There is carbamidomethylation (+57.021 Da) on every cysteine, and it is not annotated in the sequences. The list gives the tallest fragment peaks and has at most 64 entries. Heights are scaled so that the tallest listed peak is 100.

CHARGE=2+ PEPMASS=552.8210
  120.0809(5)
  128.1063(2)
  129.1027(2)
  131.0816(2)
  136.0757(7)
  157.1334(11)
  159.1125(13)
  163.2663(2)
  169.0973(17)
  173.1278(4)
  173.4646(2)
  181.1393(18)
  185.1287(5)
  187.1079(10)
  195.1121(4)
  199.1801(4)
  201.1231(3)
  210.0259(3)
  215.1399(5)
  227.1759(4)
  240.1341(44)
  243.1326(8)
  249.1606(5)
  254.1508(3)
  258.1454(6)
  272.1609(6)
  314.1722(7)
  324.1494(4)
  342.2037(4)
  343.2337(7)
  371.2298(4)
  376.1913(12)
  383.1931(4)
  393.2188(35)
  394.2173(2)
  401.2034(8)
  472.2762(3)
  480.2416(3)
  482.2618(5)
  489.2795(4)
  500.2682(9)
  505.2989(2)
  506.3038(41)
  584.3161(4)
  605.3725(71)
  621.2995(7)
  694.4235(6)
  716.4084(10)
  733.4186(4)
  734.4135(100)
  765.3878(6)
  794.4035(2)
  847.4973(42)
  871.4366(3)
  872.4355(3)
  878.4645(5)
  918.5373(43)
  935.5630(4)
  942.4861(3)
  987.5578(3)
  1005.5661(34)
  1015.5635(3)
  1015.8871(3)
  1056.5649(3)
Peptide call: VSALEVLPDR(+6.02)
Conf.: firm
Mods: a heavy SILAC label on R10 | Elemental formula: C42[13C]6H83N13O16 | Share of listed intensity explained: 83% | Bonds covered: 8 of 9 | Protein: Spindlin-1 (SPIN1, Q9Y657) | Protein positions: 108-117 | Taxon: Homo sapiens | Precursor neutral mass: 1103.627 Da
Assignments:
  157.1334 AL-CO internal
  159.1125 a2
  169.0973 b2-H2O
  181.1393 y1
  185.1287 AL internal
  187.1079 b2
  215.1399 LE-CO internal
  240.1341 b3-H2O
  243.1326 LE internal
  254.1508 SAL-H2O internal
  258.1454 b3
  272.1609 SAL internal
  314.1722 ALE internal
  342.2037 LEV internal
  343.2337 a4
  371.2298 b4
  376.1913 y3-NH3
  393.2188 y3
  401.2034 SALE internal
  472.2762 a5
  482.2618 b5-H2O
  489.2795 y4-NH3
  500.2682 b5
  506.3038 y4
  605.3725 y5
  716.4084 y6-H2O
  734.4135 y6
  847.4973 y7
  918.5373 y8
  987.5578 y9-H2O
  1005.5661 y9

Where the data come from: Biological source: Homo sapiens. The sample: strain: HEK293T; material: cells; extract: FLAG pull-down of PP7-tagged RNA. enzyme=trypsin. Spectra were recorded on Orbitrap Fusion using HCD fragmentation.